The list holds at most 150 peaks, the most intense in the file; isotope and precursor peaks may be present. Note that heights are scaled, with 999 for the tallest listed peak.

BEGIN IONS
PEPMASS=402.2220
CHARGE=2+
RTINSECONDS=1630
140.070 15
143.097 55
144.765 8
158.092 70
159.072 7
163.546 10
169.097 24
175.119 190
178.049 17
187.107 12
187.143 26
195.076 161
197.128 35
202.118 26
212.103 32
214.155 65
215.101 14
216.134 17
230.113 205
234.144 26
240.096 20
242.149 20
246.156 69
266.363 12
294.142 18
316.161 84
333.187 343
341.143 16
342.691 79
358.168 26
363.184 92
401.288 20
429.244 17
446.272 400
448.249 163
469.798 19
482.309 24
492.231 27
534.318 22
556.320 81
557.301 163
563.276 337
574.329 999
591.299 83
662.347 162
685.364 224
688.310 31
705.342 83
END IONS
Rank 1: TQQISAR (almost certain)
Calculated mass: 802.4297 Da
Precursor error: -0.3 ppm
Backbone bonds with an ion: 5 of 6
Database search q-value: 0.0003
Observed mass: 802.429 Da
Residues whose order the peaks leave open: T1-Q2
Annotated peaks: y1-NH3 at 158.092 | y1 at 175.119 | a2 at 202.118 | b2-H2O at 212.103 | internal QI-CO at 214.155 | b2 at 230.113 | internal QI at 242.149 | y2 at 246.156 | y3-NH3 at 316.161 | y3 at 333.187 | b3-NH3 at 341.143 | y6-H2O^2 at 342.691 | b3 at 358.168 | y4-NH3 at 429.244 | y4 at 446.272 | y5-H2O at 556.320 | y5-NH3 at 557.301 | y5 at 574.329 | y6-NH3 at 685.364

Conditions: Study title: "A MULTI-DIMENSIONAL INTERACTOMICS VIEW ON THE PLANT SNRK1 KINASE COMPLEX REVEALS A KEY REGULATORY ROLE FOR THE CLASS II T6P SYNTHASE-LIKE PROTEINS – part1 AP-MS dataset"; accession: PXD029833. The sample comes from Arabidopsis thaliana. Digestion was done with trypsin.